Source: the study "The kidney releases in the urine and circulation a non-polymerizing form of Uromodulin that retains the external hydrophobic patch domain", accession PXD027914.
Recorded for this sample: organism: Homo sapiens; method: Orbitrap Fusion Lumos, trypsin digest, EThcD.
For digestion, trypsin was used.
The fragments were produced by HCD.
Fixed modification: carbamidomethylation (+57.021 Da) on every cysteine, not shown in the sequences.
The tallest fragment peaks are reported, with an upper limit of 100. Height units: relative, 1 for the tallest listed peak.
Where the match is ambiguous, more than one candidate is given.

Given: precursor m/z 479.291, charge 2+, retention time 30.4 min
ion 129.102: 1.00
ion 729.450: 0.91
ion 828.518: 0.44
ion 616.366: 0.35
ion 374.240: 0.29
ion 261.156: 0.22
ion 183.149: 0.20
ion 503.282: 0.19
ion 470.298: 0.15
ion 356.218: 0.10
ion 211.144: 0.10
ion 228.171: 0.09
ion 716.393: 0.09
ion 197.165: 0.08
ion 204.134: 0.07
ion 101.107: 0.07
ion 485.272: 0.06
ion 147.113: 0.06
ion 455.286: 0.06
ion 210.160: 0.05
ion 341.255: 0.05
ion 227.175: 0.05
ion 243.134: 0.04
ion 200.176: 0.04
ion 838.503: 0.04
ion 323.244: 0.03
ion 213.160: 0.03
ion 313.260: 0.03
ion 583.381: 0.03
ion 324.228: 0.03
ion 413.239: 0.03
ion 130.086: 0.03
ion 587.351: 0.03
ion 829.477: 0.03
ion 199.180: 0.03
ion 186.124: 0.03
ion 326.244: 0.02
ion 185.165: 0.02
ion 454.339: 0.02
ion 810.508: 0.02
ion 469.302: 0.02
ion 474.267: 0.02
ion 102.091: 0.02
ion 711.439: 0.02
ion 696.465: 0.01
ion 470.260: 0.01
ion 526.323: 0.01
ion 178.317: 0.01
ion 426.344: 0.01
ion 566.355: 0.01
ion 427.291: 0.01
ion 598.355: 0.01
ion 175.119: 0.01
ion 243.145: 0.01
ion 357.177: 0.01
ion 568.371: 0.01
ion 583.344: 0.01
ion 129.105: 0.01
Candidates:
1) KLENIVNK: 0.90
Modified residues: none | Chemical formula: C42H76N12O13 | Theoretical neutral mass: 956.5655 Da | Explained intensity: 29% | Backbone bonds with an ion: 7 of 7 | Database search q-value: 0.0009 | Measured neutral mass: 956.567 Da | Peptide ends: one end was not made by the enzyme
Matched peaks: 101.107 a1; 129.102 y1-H2O; 130.086 y1-NH3; 147.113 y1; 243.145 y2-H2O; 261.156 y2; 485.272 b4; 587.351 y5; 598.355 b5; 716.393 y6; 829.477 y7
Likely co-fragmented peptide: QLVELLGGK (2+, m/z 478.79): 204.134 y2; 374.240 y4; 470.260 b4; 583.344 b5; 616.366 y6; 828.518 y8